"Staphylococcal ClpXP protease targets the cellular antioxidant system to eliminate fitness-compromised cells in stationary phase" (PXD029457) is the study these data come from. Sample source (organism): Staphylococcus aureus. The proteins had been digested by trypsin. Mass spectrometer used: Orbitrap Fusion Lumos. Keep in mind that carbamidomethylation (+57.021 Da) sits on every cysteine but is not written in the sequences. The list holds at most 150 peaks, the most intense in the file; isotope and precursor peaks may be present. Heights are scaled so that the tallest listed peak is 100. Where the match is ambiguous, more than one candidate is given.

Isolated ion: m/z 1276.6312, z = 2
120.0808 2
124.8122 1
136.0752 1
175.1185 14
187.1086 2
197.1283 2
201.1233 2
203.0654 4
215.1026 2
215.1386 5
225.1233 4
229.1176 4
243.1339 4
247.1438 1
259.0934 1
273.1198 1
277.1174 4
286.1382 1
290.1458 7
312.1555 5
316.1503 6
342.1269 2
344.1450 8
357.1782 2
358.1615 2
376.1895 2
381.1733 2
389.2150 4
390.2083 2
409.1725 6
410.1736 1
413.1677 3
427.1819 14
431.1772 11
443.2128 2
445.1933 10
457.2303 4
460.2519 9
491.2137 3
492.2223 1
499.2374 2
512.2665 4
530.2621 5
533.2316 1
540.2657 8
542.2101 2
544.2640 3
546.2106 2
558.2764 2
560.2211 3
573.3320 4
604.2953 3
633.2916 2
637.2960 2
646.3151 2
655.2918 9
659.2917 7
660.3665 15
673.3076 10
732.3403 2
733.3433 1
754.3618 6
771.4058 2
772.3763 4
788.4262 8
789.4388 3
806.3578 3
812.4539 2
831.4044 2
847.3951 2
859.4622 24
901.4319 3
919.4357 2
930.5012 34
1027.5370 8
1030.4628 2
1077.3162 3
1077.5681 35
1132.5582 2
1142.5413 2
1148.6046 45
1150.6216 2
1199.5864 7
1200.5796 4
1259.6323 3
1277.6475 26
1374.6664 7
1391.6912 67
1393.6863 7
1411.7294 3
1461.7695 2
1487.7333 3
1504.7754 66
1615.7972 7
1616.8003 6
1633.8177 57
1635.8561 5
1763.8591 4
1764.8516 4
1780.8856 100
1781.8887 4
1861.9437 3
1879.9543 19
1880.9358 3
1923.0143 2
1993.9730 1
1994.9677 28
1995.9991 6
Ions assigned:
mz,ion
175.12,y1 +R
290.15,y2 +D
389.22,y3 +V
460.25,y4 +A
573.33,y5 +L
660.37,y6 +S
788.43,y7 +Q
859.46,y8 +A
930.50,y9 +A
1077.57,y10 +F
1148.60,y11 +A
1391.69,y13 +NE
1504.78,y14 +L
1633.82,y15 +E
1780.89,y16 +F
1879.95,y17 +V
1994.97,y18 +D
243.13,b2 +EL
445.19,b4 +SD
558.28,b5 +I
673.31,b6 +D
772.38,b7 +V
919.44,b8 +F
273.12,y2-NH3
771.41,y7-NH3
1259.63,y12-H2O
1374.67,y13-NH3
1615.80,y15-H2O
1763.86,y16-NH3
1861.94,y17-H2O
225.12,b2-H2O
312.16,b3-H2O
427.18,b4-H2O
540.27,b5-H2O
655.29,b6-H2O
754.36,b7-H2O
901.43,b8-H2O
1030.46,b9-H2O
215.14,a2
187.11,DV-CO internal
201.12,LS internal
203.07,SD internal
215.10,DV internal
229.12,DI internal
247.14,VF internal
277.12,FE internal
286.14,AVD internal
316.15,LSD internal
344.15,DID internal
357.18,ELN internal
376.19,VFE internal
431.18,SDID internal
443.21,DIDV internal
491.21,DVFE internal
120.08,imm(F)
1616.80,y15-H2O isotope
1764.85,y16-NH3 isotope
1781.89,y16 isotope
Rank 1: ELSDIDVFELNEAFAAQSLAVDR (0.99)
Modifications: none
Molecular formula: C112H174N28O40
Error: +1.4 ppm
Matched intensity: 81%
Neutral mass: 2551.248 Da
Stretches of unproven order: E1-L2, S3-D4, N11-E12